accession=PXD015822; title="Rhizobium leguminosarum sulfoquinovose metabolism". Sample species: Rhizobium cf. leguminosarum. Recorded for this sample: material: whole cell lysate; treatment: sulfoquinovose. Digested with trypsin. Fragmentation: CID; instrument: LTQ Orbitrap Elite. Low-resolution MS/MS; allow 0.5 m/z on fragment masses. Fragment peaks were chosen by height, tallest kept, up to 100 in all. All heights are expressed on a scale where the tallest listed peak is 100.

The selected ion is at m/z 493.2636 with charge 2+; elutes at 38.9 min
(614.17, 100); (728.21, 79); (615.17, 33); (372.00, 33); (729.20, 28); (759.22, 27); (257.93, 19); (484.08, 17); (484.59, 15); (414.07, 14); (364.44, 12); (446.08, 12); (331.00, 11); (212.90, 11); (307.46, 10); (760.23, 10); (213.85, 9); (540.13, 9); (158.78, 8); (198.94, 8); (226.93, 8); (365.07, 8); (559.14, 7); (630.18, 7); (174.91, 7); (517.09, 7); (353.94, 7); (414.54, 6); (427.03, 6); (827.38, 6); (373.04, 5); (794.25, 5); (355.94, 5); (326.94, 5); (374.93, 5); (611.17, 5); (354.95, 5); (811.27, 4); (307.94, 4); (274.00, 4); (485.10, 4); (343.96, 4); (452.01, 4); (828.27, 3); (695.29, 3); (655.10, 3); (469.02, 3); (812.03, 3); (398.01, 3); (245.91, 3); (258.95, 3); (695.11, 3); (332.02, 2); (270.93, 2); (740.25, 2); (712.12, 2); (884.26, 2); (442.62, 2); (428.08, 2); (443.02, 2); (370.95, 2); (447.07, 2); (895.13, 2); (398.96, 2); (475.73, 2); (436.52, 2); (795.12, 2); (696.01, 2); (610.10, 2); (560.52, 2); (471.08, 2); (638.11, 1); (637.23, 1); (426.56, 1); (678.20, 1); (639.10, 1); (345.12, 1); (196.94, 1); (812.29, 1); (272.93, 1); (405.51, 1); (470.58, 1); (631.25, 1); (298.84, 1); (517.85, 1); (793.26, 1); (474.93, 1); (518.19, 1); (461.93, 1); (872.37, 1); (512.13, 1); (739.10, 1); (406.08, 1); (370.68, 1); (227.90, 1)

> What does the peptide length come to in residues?
The peptide is 9 residues long.

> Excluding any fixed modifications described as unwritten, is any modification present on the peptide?
No modification to report.

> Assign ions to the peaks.
  174.91 y1
  274.00 y2
  331.00 y3
  517.09 y4
  614.17 y5
  307.46 y5^2+
  728.21 y6
  364.44 y6^2+
  827.38 y7
  414.07 y7^2+
  884.26 y8
  442.62 y8^2+
  257.93 b3
  372.00 b4
  469.02 b5
  655.10 b6
  712.12 b7
  811.27 b8
  353.94 b4-H2O
  452.01 b5-NH3
  695.11 b7-NH3
  794.25 b8-NH3
  484.08 prec-H2O^2+
  373.04 b4 iso1
  615.17 y5 iso1
  729.20 y6 iso1
  795.12 b8-NH3 iso1
  828.27 y7 iso1

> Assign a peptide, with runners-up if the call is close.
1. TGVNPWGVR: 0.99